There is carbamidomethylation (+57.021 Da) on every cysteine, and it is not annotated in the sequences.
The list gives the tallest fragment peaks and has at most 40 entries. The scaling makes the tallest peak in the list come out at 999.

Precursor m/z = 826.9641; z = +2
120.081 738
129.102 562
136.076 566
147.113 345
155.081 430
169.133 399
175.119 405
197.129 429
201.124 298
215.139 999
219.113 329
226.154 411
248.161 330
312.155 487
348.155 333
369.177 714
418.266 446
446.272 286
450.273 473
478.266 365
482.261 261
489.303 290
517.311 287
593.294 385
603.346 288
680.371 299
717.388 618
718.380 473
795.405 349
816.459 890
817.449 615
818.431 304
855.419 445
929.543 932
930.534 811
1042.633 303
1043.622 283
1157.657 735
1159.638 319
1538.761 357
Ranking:
- EIGPVDILVNNAGITK [very strong]
Modified residues: none; Formula: C73H125N19O24; Calculated mass: 1651.9145 Da; Error: -0.5 ppm; Bonds covered: 10 of 15; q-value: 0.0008; From protein: Acetoacetyl-CoA reductase (phbB, A0A3G8M1I9); Residues: 72-87; Measured neutral mass: 1651.914 Da; Order not fixed by the main ion series: E1-V5, G13-I14
Ion assignments:
m/z 147.113: y1
m/z 248.161: y2
m/z 418.266: y4
m/z 489.303: y5
m/z 603.346: y6
m/z 717.388: y7
m/z 816.459: y8
m/z 929.543: y9
m/z 1042.633: y10
m/z 1157.657: y11
m/z 129.102: y1-H2O
m/z 478.266: b5-H2O
m/z 593.294: b6-H2O
m/z 215.139: a2
m/z 312.155: int(PVD)
m/z 369.177: int(GPVD)

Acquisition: Organism(s): Methylocystis hydrogenophila. Sample details: strain: SC2; material: cells. The digestion used trypsin. Instrument | Q Exactive.